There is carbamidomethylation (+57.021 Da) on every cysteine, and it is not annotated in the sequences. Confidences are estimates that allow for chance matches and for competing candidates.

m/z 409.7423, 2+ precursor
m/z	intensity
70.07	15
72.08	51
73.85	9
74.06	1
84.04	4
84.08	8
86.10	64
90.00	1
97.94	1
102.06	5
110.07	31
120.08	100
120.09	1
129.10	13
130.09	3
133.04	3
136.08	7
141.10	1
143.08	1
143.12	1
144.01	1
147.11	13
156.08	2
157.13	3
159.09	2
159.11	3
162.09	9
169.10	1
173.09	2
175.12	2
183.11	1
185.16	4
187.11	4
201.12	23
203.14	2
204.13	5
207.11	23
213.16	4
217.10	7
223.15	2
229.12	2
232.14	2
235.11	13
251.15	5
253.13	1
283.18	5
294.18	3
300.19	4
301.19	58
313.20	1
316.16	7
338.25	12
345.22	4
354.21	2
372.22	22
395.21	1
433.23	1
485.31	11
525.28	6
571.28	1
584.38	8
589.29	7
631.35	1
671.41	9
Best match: FSVIAPGK
ID confidence: firm, 99%
Mods: none
Formula: C39H63N9O10
Bonds covered: 7 of 7
Source protein: Fibrinogen C-terminal domain-containing protein (NEMVEDRAFT_v1g248548, A7T1U4)
Measured neutral mass: 817.470 Da
Peptide ends: one end was not made by the enzyme
Residues the ladder does not order: none
Peak labels:
m/z 70.07: imm P
m/z 72.08: imm V
m/z 84.08: imm K-NH3
m/z 86.10: imm L/I
m/z 120.08: imm F
m/z 129.10: y1-H2O
m/z 130.09: y1-NH3
m/z 141.10: int. AP-CO
m/z 147.11: y1
m/z 169.10: int. AP
m/z 185.16: int. VI-CO
m/z 187.11: y2-NH3
m/z 204.13: y2
m/z 207.11: a2
m/z 213.16: int. VI
m/z 217.10: b2-H2O
m/z 235.11: b2
m/z 283.18: y3-H2O
m/z 300.19: int. SVI
m/z 301.19: y3
m/z 316.16: b3-H2O
m/z 354.21: y4-H2O
m/z 372.22: y4
m/z 485.31: y5
m/z 584.38: y6
m/z 671.41: y7

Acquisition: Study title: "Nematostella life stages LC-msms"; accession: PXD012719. The sample was sourced from Nematostella vectensis. Digested with trypsin. Mass spectrometer Q Exactive, fragmentation HCD.